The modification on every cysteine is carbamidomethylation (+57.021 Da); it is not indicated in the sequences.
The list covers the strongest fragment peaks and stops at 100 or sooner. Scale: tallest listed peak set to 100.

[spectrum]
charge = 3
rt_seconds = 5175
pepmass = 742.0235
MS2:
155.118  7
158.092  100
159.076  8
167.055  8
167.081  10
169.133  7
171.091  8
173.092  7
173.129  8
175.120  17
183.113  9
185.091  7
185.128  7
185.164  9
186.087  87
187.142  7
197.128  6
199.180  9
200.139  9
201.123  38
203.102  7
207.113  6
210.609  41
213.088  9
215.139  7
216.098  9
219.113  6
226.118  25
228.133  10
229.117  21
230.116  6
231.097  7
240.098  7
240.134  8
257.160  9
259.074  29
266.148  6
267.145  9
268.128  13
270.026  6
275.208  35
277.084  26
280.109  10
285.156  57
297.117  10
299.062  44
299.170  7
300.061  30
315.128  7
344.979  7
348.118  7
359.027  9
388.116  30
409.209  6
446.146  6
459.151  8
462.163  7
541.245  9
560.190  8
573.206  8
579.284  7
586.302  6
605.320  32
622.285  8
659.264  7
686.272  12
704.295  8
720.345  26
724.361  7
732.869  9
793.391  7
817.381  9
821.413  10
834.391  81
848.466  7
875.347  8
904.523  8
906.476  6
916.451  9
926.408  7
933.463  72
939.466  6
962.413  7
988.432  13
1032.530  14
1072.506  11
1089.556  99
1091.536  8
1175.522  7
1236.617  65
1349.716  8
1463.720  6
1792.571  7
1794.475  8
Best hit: NAVEM[Oxidation]EANLFGVVNDTNDKK
Conf.: confident
PTMs: oxidation on M5; Calculated mass: 2223.0478 Da; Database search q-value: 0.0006
Explained peaks: 275.208 is y_2+ +KK, 605.320 is y_5+ +TND, 720.345 is y_6+ +D, 834.391 is y_7+ +N, 933.463 is y_8+ +V, 1032.530 is y_9+ +V, 1089.556 is y_10+ +G, 1236.617 is y_11+ +F, 1349.716 is y_12+ +L, 1463.720 is y_13+ +N, 186.087 is b_2+ +NA, 285.156 is b_3+ +V, 875.347 is b_8+, 988.432 is b_9+ +L, 817.381 is y_7-NH3+, 916.451 is y_8-NH3+, 1072.506 is y_10-NH3+, 267.145 is b_3-H2O+, 268.128 is b_3-NH3+, 1175.522 is b_11-NH3+, 158.092 is a_2+, 257.160 is a_3+, 200.139 is internal NL-CO, 201.123 is internal VE-CO, 216.098 is internal TN, 228.133 is internal NL, 229.117 is internal VE, 259.074 is internal EM[Oxidation]-H2O, 277.084 is internal EM[Oxidation], 297.117 is internal EAN-H2O, 299.170 is internal ANL, 315.128 is internal EAN, 348.118 is internal M[Oxidation]EA, 446.146 is internal DTND, 462.163 is internal M[Oxidation]EAN

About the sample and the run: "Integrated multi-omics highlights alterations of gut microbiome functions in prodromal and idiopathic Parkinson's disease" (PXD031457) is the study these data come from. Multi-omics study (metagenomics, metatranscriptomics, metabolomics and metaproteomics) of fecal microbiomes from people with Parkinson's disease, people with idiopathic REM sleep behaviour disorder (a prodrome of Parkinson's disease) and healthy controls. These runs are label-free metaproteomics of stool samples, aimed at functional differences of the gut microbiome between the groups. Conditions of this sample: organism: human gut metagenome; material: feces. Digested with trypsin. MS instrument: Q Exactive HF.